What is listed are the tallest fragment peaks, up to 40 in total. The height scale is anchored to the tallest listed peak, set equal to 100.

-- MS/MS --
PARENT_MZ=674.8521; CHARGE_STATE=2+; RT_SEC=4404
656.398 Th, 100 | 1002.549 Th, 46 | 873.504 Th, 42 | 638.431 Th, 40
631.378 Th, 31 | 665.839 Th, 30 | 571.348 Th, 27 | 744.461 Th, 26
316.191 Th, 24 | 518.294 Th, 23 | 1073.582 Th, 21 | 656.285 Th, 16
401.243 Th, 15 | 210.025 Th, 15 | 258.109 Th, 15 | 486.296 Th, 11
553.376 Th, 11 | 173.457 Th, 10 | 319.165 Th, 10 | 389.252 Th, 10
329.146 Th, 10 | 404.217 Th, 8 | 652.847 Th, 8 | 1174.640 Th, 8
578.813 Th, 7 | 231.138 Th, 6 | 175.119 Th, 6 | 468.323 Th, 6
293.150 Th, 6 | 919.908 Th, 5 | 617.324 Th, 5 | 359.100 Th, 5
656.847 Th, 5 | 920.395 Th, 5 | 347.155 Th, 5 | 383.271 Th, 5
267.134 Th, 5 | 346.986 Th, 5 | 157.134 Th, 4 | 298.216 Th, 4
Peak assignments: y1+ (175.12) | b3-H2O+ (258.11) | b4-H2O+ (329.15) | b4+ (347.16) | y3+ (389.25) | y4+ (518.29) | y10-H2O++ (578.81) | y5+ (631.38) | parent-H2O++ (665.84) | y6+ (744.46) | y7+ (873.50) | y8+ (1002.55) | y9+ (1073.58) | y10+ (1174.64)
Likeliest peptide: SSTAEELIETIR 99%
Formula: C56H97N15O23
Calculated monoisotopic mass: 1347.6882 Da
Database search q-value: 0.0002
Observed mass: 1347.690 Da
Order not fixed by the main ion series: T10-I11

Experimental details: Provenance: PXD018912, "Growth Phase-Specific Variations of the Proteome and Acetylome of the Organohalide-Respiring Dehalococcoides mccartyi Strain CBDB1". The sample under study is from Dehalococcoides mccartyi CBDB1. Recorded for this sample: strain: CBDB1; material: cells; medium: carbonate-buffered synthetic medium with acetate, hydrogen and 1,2,3-trichlorobenzene. The sample was digested using trypsin.